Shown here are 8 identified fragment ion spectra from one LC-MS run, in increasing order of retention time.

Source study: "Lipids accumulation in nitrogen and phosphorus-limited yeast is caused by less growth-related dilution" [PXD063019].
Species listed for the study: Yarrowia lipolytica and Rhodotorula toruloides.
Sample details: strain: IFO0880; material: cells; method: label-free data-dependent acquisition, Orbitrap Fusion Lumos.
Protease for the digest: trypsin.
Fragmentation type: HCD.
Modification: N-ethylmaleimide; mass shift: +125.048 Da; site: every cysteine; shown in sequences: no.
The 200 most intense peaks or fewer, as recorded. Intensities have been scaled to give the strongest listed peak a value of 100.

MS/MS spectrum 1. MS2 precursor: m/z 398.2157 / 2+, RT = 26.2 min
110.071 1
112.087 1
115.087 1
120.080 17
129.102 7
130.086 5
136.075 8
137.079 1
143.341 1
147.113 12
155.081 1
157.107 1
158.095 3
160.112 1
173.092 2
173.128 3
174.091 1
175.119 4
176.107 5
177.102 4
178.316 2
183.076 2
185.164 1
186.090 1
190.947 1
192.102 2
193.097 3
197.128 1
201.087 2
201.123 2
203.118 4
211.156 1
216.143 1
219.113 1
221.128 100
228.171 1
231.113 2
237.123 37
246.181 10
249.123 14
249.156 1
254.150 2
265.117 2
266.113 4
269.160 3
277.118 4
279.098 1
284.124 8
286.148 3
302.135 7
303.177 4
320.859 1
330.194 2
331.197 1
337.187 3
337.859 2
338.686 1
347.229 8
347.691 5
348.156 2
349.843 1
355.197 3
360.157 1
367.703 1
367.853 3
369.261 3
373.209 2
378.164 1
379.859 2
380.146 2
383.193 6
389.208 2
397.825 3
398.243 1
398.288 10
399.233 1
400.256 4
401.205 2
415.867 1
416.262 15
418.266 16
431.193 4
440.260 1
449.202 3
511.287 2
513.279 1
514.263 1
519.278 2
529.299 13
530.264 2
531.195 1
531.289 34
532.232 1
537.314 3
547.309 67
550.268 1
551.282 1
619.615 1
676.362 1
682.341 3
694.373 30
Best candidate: TFEATVK
Match confidence: 0.99
Calculated monoisotopic mass: 794.4174 Da | Error: -0.7 ppm | Stretches of unproven order: none
Labelled peaks:
y1	147.113
y2	246.181
y3	347.229
y4	418.266
y5	547.309
y6	694.373
y6++	347.691
b2	249.123
b3	378.164
b4	449.202
y1-H2O	129.102
y1-NH3	130.086
y2-H2O	228.171
y4-H2O	400.256
y4-NH3++	201.123
y5-H2O	529.299
y6-H2O	676.362
y6-H2O++	338.686
b2-H2O	231.113
b3-H2O	360.157
b4-H2O	431.193
a2	221.128
precursor-H2O++	389.208
AT-H2O internal	155.081
AT internal	173.092
EA-H2O internal	183.076
EA internal	201.087
FE internal	277.118
EAT-H2O internal	284.124
EAT internal	302.135
FEA internal	348.156
EATV internal	401.205
imm. F	120.080

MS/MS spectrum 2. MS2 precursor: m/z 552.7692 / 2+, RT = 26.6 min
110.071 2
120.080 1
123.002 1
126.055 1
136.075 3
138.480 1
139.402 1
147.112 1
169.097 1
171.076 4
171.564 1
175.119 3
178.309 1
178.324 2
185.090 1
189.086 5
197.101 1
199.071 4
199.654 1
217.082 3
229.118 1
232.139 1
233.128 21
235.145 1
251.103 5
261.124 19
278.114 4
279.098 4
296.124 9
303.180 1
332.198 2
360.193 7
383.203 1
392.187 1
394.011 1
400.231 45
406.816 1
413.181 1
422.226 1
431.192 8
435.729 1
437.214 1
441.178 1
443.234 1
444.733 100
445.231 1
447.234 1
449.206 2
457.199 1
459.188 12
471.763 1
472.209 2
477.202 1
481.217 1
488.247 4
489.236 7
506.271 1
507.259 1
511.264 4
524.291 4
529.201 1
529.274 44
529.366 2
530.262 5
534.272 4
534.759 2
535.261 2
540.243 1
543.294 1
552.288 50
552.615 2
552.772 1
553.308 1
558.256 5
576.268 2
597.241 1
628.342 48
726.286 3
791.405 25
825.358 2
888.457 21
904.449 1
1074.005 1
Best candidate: ESPYVEPAGR
Match confidence: 0.99
Calculated monoisotopic mass: 1103.5247 Da | Error: -0.8 ppm | Stretches of unproven order: none
Labelled peaks:
y1	175.119
y2	232.139
y3	303.180
y4	400.231
y5	529.274
y6	628.342
y7	791.405
y8	888.457
y8++	444.733
y9++	488.247
b2	217.082
b4	477.202
b5	576.268
y4-NH3	383.203
y5-H2O	511.264
y8-H2O++	435.729
b2-H2O	199.071
b3-H2O	296.124
b4-H2O	459.188
b5-H2O	558.256
a2	189.086
a4	449.206
precursor++	552.772
PA internal	169.097
VE internal	229.118
PY-CO internal	233.128
PY internal	261.124
PYV internal	360.193
PYVE internal	489.236
imm. Y	136.075
y8++ isotope	445.231

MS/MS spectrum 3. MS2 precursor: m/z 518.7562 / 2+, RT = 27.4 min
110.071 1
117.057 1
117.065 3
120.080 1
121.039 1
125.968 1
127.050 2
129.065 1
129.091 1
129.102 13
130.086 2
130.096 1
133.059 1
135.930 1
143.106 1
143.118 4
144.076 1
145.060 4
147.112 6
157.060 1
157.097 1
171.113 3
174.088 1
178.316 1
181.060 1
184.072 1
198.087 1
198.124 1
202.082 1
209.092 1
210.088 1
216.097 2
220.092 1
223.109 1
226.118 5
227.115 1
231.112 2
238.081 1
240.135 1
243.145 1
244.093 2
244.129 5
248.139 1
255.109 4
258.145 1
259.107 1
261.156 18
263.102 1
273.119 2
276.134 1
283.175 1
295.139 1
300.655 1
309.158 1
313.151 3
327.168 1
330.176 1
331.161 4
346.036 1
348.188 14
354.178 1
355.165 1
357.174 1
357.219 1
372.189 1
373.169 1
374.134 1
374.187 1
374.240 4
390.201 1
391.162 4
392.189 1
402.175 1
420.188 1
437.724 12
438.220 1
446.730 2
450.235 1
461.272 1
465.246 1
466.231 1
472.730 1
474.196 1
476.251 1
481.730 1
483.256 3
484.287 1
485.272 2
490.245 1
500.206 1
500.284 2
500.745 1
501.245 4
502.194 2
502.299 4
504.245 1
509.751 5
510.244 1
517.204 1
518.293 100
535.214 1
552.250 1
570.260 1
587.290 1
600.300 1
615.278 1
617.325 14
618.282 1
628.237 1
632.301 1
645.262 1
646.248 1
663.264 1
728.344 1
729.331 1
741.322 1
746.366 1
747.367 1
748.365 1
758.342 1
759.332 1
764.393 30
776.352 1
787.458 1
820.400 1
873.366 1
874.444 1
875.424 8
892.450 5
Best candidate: GSQFDQINK
Match confidence: 0.99
Calculated monoisotopic mass: 1035.4985 Da | Error: -0.7 ppm | Stretches of unproven order: none
Labelled peaks:
y1	147.112
y2	261.156
y3	374.240
y4	502.299
y5	617.325
y6	764.393
y7	892.450
y7++	446.730
y8++	490.245
b2	145.060
b3	273.119
b4	420.188
b5	535.214
b7	776.352
y1-H2O	129.102
y1-NH3	130.086
y2-H2O	243.145
y2-NH3	244.129
y4-H2O	484.287
y4-NH3	485.272
y5-NH3	600.300
y5-NH3++	300.655
y6-NH3	747.367
y6-NH3++	374.187
y7-H2O	874.444
y7-NH3	875.424
y7-H2O++	437.724
y7-NH3++	438.220
y8-NH3++	481.730
b2-H2O	127.050
b3-H2O	255.109
b4-H2O	402.175
b6-H2O	645.262
b6-NH3	646.248
b7-H2O	758.342
b7-NH3	759.332
b8-NH3	873.366
a2	117.065
a4	392.189
a7	748.365
precursor-H2O++	509.751
precursor-NH3++	510.244
SQ-H2O internal	198.087
SQ internal	216.097
DQ internal	244.093
QF-CO internal	248.139
FD internal	263.102
QF internal	276.134
DQI internal	357.174
QFD internal	391.162
FDQI internal	504.245
imm. F	120.080

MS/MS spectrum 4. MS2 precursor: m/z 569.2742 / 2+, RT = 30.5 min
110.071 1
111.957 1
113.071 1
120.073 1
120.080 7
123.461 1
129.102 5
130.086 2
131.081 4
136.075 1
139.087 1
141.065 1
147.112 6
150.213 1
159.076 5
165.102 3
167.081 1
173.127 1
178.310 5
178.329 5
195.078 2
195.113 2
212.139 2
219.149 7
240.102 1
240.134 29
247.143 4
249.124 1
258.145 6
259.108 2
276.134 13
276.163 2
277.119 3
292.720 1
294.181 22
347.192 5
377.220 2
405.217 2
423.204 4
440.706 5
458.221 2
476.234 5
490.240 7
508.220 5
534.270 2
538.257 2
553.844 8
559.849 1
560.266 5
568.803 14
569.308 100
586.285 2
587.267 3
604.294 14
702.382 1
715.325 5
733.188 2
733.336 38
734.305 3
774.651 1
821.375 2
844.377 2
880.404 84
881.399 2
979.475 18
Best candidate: GTVFEQEAEK
Match confidence: 0.99
Calculated monoisotopic mass: 1136.5350 Da | Error: -1.0 ppm | Stretches of unproven order: G1-T2, A8-E9
Labelled peaks:
y1	147.112
y3	347.192
y4	476.234
y5	604.294
y6	733.336
y7	880.404
y7++	440.706
y8	979.475
y8++	490.240
b2	159.076
b3	258.145
b4	405.217
y1-H2O	129.102
y1-NH3	130.086
y4-H2O	458.221
y5-H2O	586.285
y5-NH3	587.267
y6-H2O	715.325
b2-H2O	141.065
b3-H2O	240.134
b8-H2O	844.377
a2	131.081
a4	377.220
precursor-H2O++	560.266
VF-CO internal	219.149
VF internal	247.143
FE-CO internal	249.124
FE-H2O internal	259.108
FE internal	277.119
imm. F	120.080

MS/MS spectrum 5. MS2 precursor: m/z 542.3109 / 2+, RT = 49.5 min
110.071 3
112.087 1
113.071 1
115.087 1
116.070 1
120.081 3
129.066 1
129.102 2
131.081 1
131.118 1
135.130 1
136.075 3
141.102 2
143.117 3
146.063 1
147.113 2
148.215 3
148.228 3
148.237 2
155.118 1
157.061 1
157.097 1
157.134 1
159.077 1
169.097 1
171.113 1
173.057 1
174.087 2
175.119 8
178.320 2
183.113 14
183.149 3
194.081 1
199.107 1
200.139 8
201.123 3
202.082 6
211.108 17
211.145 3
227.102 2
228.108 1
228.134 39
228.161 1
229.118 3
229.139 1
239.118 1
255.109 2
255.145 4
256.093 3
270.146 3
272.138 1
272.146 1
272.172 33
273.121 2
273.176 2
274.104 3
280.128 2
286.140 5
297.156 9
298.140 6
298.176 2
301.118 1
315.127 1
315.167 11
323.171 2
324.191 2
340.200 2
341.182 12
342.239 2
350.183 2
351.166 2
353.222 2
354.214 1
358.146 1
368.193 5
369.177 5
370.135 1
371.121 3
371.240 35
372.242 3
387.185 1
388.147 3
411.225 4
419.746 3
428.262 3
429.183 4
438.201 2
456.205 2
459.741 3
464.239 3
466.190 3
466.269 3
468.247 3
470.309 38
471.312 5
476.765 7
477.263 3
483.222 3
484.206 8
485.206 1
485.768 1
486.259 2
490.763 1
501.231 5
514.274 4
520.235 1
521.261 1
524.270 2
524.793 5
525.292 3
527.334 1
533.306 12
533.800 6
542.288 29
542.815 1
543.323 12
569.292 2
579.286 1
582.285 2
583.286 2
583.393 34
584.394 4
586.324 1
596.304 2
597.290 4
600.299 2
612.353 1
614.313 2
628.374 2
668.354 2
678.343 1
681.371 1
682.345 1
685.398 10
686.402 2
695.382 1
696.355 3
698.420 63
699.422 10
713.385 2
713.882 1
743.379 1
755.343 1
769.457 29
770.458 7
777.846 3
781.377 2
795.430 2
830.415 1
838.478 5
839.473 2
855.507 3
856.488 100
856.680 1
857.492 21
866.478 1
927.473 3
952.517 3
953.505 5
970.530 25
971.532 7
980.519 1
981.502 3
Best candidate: LNSADLVVPR
Match confidence: 0.99
Calculated monoisotopic mass: 1082.6084 Da | Error: -1.1 ppm | Stretches of unproven order: none
Labelled peaks:
y1	175.119
y2	272.172
y3	371.240
y4	470.309
y5	583.393
y6	698.420
y7	769.457
y8	856.488
y9	970.530
y9++	485.768
b2	228.134
b3	315.167
b5	501.231
b6	614.313
b7	713.385
y2-NH3	255.145
y3-NH3	354.214
y8-H2O	838.478
y8-H2O++	419.746
y9-H2O	952.517
y9-NH3	953.505
y9-H2O++	476.765
b2-NH3	211.108
b3-H2O	297.156
b3-NH3	298.140
b4-H2O	368.193
b4-NH3	369.177
b5-H2O	483.222
b5-NH3	484.206
b6-H2O	596.304
b6-NH3	597.290
b7-NH3	696.355
b8-NH3	795.430
a2	200.139
a6	586.324
precursor-H2O++	533.306
precursor-NH3++	533.800
SA-CO internal	131.081
SA internal	159.077
NS-CO internal	174.087
DL-CO internal	201.123
NS internal	202.082
DL internal	229.118
NSA-H2O internal	255.109
SAD-H2O internal	256.093
NSA internal	273.121
SAD internal	274.104
SADL internal	387.185
NSAD internal	388.147
imm. R-NH3	112.087
b2 isotope	229.139
y2 isotope	273.176
y3 isotope	372.242
y4 isotope	471.312
y9-H2O++ isotope	477.263
b5-NH3 isotope	485.206
y5 isotope	584.394
y6 isotope	699.422
y7 isotope	770.458
y8 isotope	857.492
y9 isotope	971.532

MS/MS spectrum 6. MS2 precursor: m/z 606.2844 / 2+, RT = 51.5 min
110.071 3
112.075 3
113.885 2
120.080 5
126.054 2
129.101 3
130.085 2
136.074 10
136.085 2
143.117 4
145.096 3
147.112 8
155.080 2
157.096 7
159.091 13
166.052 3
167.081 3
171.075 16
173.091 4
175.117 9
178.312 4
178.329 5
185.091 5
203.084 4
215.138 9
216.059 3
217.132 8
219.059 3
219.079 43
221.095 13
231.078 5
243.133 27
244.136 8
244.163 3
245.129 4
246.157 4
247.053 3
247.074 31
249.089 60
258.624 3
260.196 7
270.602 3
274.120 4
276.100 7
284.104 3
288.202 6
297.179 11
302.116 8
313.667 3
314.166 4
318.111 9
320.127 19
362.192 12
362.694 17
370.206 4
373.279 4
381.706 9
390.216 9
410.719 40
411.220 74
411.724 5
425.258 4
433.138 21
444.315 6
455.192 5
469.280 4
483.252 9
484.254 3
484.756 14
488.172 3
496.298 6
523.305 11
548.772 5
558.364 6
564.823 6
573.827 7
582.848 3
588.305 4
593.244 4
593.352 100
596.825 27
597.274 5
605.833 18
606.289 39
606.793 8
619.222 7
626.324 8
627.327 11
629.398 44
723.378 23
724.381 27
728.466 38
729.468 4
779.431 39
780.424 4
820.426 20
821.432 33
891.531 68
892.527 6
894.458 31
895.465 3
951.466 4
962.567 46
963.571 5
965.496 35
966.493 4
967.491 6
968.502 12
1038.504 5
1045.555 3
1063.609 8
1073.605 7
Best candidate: DMADWPAHIR
Match confidence: 0.99
Calculated monoisotopic mass: 1210.5553 Da | Error: -0.9 ppm | Stretches of unproven order: none
Labelled peaks:
y1	175.117
y2	288.202
y3	425.258
y4	496.298
y5	593.352
y5++	297.179
y6	779.431
y6++	390.216
y7	894.458
y8	965.496
y8++	483.252
y9++	548.772
b2	247.074
b3	318.111
b4	433.138
b5	619.222
y6-NH3++	381.706
a2	219.079
precursor-H2O++	597.274
imm. H	110.071
imm. W	159.091
y7 isotope	895.465
y8 isotope	966.493

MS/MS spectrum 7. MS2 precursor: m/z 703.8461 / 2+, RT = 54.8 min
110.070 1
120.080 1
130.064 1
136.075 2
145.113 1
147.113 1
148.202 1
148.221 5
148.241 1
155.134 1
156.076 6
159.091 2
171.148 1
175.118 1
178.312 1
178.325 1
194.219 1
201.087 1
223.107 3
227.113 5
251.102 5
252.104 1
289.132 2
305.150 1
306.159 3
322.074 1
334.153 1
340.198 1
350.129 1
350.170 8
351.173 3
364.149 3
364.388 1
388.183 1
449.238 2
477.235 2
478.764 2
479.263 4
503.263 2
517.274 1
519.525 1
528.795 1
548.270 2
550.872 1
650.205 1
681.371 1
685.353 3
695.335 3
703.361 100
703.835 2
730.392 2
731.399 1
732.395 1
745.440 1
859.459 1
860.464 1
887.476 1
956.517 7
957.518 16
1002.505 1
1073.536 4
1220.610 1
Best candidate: WFADGAFTHVQK
Match confidence: 0.90
Calculated monoisotopic mass: 1405.6779 Da | Error: -0.2 ppm | Stretches of unproven order: G5-Q11
Labelled peaks:
y1	147.113
y8	887.476
y9	1002.505
y10	1073.536
y11	1220.610
b2	334.153
a2	306.159
precursor-NH3++	695.335
imm. H	110.070
imm. F	120.080
imm. W	159.091

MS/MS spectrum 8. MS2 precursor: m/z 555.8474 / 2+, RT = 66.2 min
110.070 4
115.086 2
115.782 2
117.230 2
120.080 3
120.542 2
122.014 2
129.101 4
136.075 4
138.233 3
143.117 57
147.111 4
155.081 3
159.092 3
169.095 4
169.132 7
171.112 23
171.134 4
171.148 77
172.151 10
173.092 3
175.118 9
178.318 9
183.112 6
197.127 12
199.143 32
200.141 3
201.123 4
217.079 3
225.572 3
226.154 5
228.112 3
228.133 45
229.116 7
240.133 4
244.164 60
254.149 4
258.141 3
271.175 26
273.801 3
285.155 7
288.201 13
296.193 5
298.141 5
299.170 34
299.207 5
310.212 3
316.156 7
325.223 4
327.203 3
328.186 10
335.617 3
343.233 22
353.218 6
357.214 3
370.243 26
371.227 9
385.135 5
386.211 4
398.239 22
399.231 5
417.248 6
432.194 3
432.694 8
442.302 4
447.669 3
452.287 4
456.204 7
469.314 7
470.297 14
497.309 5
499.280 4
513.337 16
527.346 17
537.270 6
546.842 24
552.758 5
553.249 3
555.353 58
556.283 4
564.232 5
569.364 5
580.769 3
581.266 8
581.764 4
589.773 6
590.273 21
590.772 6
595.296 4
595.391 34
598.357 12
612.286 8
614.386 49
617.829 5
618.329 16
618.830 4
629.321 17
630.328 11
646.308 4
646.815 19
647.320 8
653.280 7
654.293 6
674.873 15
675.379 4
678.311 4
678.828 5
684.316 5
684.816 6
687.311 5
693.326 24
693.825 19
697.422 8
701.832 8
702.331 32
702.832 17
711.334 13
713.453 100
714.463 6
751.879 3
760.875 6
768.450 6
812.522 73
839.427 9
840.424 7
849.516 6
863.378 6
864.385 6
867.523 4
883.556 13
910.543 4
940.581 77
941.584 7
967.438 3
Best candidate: GLGAVVTGIVPK
Match confidence: 0.99
Calculated monoisotopic mass: 1109.6808 Da | Error: -0.5 ppm | Stretches of unproven order: G1-L2, G8-I9
Labelled peaks:
y1	147.111
y2	244.164
y3	343.233
y5	513.337
y6	614.386
y7	713.453
y8	812.522
y9	883.556
y10	940.581
b2	171.112
b3	228.133
b4	299.170
b5	398.239
b6	497.309
b7	598.357
b9	768.450
b10	867.523
y1-H2O	129.101
y2-H2O	226.154
y3-H2O	325.223
b10-H2O	849.516
a2	143.117
a3	200.141
a4	271.175
a5	370.243
a6	469.314
precursor-H2O++	546.842
VP-CO internal	169.132
VV-CO internal	171.148
VT-H2O internal	183.112
VP internal	197.127
VV internal	199.143
VT internal	201.123
IVP internal	310.212
GAVV internal	327.203
VVTG internal	357.214
AVVT internal	371.227
VV-CO internal isotope	172.151
y7 isotope	714.463
y10 isotope	941.584